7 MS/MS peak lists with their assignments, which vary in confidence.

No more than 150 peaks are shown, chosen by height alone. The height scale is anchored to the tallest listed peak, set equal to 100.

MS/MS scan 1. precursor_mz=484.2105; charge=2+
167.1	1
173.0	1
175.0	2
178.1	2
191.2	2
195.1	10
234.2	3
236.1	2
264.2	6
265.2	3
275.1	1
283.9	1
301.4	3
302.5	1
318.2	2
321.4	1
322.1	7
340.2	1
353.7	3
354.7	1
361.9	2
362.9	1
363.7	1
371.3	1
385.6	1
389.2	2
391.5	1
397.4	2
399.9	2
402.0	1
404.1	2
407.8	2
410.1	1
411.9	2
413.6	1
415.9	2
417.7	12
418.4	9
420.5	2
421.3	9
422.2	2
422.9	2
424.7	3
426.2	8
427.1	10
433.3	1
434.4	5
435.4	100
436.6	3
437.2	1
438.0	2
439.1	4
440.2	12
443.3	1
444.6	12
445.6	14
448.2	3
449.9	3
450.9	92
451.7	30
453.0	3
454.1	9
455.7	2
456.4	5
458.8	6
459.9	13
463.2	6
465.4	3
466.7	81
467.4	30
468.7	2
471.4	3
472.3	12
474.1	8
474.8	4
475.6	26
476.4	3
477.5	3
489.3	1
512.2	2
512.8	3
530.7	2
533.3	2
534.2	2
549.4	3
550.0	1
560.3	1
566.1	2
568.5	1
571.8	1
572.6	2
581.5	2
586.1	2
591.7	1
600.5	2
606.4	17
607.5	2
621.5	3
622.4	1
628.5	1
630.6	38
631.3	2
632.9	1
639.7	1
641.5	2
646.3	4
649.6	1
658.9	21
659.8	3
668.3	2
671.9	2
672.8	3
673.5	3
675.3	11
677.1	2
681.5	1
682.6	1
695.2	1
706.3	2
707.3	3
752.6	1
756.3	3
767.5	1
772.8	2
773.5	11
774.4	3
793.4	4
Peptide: GHS[Phospho]GNLFR (0.99)
Elemental formula: C38H59N14O14P
Residues whose order the peaks leave open: G1-H2, N5-L6
Peaks accounted for:
195.1 b(2)
264.2 b(3)-H3PO4
322.1 y(2)
418.4 y(3)-NH3
435.4 precursor-H3PO4++
549.4 y(4)
606.4 y(5)
607.5 y(5) iso1
646.3 b(6)
675.3 y(6)-H3PO4
773.5 y(6)
774.4 y(6) iso1
793.4 b(7)

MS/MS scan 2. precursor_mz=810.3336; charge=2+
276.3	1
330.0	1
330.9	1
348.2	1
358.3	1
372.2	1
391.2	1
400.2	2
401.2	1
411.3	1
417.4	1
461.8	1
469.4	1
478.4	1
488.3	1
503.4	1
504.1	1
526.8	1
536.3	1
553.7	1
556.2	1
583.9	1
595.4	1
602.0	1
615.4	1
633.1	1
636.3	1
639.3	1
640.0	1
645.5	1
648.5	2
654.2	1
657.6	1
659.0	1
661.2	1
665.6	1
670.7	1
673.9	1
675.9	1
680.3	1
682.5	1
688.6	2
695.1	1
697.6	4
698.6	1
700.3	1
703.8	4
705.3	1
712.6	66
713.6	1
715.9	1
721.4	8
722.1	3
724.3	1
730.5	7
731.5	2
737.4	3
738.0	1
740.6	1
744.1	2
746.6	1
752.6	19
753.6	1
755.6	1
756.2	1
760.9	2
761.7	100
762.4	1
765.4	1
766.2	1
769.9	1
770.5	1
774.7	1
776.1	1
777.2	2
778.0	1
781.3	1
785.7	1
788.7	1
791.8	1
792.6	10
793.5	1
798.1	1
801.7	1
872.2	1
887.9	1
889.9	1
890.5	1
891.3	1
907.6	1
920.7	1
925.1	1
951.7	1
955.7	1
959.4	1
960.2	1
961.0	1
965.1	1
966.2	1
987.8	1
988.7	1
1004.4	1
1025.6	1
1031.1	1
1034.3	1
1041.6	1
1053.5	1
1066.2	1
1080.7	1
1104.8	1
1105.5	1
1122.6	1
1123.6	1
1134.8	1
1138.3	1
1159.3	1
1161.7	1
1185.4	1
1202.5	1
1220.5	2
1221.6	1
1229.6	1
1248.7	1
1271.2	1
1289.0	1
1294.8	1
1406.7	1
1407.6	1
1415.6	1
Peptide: GRGES[Phospho]RS[Phospho]PPPYEK (0.90)
Elemental formula: C62H100N20O27P2
Residues whose order the peaks leave open: G1-R2, G3-E4, S5-S7, P8-E12
Peaks accounted for:
400.2 b(4)
401.2 b(4) iso1
688.6 b(12)-H3PO4++
703.8 y(11)++
730.5 y(6)
731.5 y(6) iso1
737.4 b(12)++
761.7 precursor-H3PO4++
792.6 b(7)-H3PO4
793.5 b(7)-H3PO4 iso1

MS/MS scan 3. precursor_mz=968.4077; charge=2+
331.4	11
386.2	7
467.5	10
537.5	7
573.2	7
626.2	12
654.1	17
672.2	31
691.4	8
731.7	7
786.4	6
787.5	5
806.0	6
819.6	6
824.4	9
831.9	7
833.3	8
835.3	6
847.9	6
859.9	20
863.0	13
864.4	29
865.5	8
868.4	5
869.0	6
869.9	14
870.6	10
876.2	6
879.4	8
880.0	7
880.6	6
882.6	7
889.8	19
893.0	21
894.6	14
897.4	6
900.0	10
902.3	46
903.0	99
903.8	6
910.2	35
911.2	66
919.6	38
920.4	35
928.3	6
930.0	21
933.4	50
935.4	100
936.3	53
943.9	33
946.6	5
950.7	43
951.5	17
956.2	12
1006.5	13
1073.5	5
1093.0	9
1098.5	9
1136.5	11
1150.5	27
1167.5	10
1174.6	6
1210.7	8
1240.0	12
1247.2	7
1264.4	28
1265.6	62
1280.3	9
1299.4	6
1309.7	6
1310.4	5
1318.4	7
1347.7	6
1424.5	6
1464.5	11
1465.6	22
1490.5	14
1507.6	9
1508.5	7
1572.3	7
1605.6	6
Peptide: TVAAETVNGSS[Phospho]NVNT[Phospho]PSK (0.80) / TVAAETVNGSS[Phospho]NVNTPS[Phospho]K (0.10) / TVAAETVNGS[Phospho]SNVNT[Phospho]PSK (0.10)
The doubt is over which residue is modified.
Peaks accounted for, assuming the first:
573.2 b(6)
626.2 y(5)
654.1 b(7)-H2O
672.2 b(7)
786.4 b(8)
868.4 y(16)++
919.6 precursor-H3PO4++
1006.5 y(8)
1150.5 y(10)
1247.2 y(11)-NH3
1264.4 y(11)
1265.6 y(12)-H3PO4
1310.4 b(13)
1424.5 b(14)
1464.5 y(13)
1507.6 b(15)-H3PO4
1508.5 b(15)-H3PO4 iso1
1605.6 b(15)

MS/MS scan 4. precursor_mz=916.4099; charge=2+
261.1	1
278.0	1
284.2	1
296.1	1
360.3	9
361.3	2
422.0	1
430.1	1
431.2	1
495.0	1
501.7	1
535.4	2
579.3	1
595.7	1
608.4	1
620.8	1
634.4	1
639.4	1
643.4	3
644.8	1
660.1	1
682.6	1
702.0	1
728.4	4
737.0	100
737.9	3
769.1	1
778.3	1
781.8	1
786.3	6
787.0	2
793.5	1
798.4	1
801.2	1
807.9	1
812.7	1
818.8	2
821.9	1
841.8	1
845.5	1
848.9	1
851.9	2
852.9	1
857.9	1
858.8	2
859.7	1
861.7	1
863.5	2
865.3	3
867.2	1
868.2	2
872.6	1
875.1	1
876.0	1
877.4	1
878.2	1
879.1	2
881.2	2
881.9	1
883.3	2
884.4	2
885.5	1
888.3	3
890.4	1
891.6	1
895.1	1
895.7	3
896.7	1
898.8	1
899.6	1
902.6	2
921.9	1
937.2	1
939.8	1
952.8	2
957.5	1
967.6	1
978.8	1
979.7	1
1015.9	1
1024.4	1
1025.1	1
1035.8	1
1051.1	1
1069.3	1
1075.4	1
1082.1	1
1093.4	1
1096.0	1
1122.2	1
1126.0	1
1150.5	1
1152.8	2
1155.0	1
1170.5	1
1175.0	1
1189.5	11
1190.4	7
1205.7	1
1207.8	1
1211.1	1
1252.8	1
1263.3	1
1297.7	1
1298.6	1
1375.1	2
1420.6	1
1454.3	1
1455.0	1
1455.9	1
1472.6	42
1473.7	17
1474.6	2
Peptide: M[Oxidation]LVPGEPNIS[Phospho]YIC[Carbamidomethyl]SR (0.50) / M[Oxidation]LVPGEPNISY[Phospho]IC[Carbamidomethyl]SR (0.30) / M[Oxidation]LVPGEPNISYIC[Carbamidomethyl]S[Phospho]R (0.15)
The doubt is over which residue is modified.
Species: Arabidopsis thaliana
Peaks accounted for, assuming the first:
360.3 b(3)
361.3 b(3) iso1
535.4 y(4)
643.4 b(6)
737.0 y(12)++
786.3 y(13)++
865.3 y(6)
1189.5 y(9)
1190.4 y(9) iso1
1472.6 y(12)

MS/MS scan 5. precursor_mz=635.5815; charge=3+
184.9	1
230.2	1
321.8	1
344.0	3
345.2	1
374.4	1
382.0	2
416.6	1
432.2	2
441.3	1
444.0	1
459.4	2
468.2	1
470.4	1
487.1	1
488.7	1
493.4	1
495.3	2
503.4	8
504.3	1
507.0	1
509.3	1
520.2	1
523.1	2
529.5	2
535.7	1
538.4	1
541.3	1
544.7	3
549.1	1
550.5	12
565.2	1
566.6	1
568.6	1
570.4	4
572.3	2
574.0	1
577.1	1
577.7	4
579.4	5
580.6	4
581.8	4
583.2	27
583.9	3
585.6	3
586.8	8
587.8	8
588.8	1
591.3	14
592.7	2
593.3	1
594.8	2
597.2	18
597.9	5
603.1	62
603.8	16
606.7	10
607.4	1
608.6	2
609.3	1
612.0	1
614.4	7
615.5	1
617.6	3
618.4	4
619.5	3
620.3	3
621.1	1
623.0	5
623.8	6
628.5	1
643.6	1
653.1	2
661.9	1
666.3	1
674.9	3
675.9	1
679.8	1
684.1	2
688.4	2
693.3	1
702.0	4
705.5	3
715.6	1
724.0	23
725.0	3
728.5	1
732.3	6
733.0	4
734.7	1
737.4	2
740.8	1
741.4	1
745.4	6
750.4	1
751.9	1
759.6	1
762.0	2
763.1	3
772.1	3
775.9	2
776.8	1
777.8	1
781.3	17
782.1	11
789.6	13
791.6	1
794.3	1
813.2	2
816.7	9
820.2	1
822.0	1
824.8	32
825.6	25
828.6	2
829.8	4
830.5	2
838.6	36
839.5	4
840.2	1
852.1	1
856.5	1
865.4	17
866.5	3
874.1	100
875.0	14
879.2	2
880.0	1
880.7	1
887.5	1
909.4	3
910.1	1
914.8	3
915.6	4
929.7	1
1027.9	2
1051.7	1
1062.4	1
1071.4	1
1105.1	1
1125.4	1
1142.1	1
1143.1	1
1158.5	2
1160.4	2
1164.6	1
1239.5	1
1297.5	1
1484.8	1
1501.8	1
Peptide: SAANDS[Phospho]DHS[Phospho]DLEASVVK (0.99)
Elemental formula: C70H115N21O37P2
Residues whose order the peaks leave open: S6-D10, L11-E12, S14-K17
Peaks accounted for:
344.0 b(4)
432.2 y(4)
503.4 y(5)
504.3 y(5) iso1
550.5 y(15)-H3PO4+++
583.2 y(15)+++ or y(10)++
591.3 y(11)-H3PO4++
603.1 precursor-H3PO4+++
606.7 y(16)+++
614.4 y(6)-H2O
615.5 y(6)-H2O iso1
674.9 y(12)-H3PO4++
702.0 b(12)++
724.0 y(12)++
745.4 y(7)
781.3 y(13)++ or b(15)-H3PO4++
789.6 y(14)-H3PO4++
824.8 y(15)-H3PO4++
838.6 y(14)++
874.1 y(15)++
909.4 y(16)++

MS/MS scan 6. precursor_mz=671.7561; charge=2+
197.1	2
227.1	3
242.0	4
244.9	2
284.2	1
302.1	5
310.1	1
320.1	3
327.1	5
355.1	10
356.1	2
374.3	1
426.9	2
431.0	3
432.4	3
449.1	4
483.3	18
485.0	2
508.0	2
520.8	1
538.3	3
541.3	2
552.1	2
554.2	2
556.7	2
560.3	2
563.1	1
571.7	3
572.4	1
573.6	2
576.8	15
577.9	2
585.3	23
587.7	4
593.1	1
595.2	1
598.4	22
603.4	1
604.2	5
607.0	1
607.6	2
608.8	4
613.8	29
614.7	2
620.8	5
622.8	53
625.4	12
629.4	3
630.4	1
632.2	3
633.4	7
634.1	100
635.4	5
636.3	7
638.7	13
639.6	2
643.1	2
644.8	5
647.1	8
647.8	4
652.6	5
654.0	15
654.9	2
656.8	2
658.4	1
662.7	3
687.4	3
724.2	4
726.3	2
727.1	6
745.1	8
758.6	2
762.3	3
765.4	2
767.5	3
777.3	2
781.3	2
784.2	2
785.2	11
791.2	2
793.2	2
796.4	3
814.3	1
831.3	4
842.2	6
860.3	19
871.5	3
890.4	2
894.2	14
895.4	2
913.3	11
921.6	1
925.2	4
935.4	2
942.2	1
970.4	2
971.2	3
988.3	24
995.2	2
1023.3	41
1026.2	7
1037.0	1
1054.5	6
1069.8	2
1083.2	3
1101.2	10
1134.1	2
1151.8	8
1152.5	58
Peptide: GALLQDS[Phospho]EEEDG (0.99)
Elemental formula: C50H80N13O28P
Residues whose order the peaks leave open: G1-L3, D11-G12
Peaks accounted for:
242.0 b(3)
302.1 y(3)-H2O
320.1 y(3)
327.1 a(4)
355.1 b(4)
356.1 b(4) iso1
431.0 y(4)-H2O
449.1 y(4)
483.3 b(5)
598.4 b(6)
622.8 precursor-H3PO4++
647.1 y(6)-H3PO4
727.1 y(6)-H2O
745.1 y(6)
762.3 y(7)-H3PO4
765.4 b(7)
796.4 b(8)-H3PO4
842.2 y(7)-H2O
860.3 y(7)
894.2 b(8)
895.4 b(8) iso1
971.2 y(8)-NH3
988.3 y(8)
1023.3 b(9)
1054.5 b(10)-H3PO4
1083.2 y(9)-H2O
1101.2 y(9)
1152.5 b(10)

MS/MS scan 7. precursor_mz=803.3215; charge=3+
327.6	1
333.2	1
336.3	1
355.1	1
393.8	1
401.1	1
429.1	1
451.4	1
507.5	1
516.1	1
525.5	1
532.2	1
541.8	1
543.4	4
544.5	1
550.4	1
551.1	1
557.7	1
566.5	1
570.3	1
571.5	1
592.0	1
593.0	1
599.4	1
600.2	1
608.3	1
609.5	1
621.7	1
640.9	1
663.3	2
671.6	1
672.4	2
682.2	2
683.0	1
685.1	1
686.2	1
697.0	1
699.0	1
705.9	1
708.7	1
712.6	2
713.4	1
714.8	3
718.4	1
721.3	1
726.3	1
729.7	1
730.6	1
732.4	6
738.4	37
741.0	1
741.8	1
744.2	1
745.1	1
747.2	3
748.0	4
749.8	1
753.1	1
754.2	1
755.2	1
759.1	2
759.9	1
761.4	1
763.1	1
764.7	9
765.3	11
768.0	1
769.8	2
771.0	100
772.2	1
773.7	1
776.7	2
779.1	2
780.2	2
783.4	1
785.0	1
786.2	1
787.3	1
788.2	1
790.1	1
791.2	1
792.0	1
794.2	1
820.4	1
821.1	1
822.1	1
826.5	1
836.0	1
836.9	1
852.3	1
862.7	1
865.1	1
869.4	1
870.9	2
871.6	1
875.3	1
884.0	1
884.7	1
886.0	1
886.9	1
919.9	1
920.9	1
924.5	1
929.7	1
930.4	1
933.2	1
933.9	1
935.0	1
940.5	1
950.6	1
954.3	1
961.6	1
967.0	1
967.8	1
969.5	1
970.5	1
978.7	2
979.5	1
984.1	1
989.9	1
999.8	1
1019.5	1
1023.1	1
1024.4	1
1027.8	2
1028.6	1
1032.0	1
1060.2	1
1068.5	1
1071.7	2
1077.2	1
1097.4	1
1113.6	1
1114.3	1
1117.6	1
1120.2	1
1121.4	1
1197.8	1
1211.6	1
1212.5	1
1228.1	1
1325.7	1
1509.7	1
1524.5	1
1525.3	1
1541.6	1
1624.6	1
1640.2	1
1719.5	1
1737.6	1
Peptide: APSVSKS[Phospho]DDEDS[Phospho]EDDKPLSAR (0.70) / APSVSKS[Phospho]DDEDSEDDKPLS[Phospho]AR (0.10) / APSVS[Phospho]KSDDEDS[Phospho]EDDKPLSAR (0.05) / other (0.15)
The doubt is over which residue is modified.
Peaks accounted for, assuming the first:
543.4 y(5)
544.5 y(5) iso1
714.8 y(19)-H3PO4+++
769.8 y(13)-H2O++
771.0 precursor-H3PO4+++
978.7 y(17)-H3PO4++

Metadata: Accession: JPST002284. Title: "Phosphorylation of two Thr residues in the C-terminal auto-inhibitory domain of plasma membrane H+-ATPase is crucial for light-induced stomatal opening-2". Species sampled: Arabidopsis thaliana. Guard cell protoplasts, TCA precipitation, urea lysis, reduction/alkylation, Lys-C/trypsin digestion, HAMMOC titania phosphopeptide enrichment, nanoLC C18 (80 min gradient), LTQ-Orbitrap DDA. Digestion enzyme: trypsin. Instrument of acquisition: LTQ Orbitrap. MS2 resolution: low (0.5 m/z tolerance).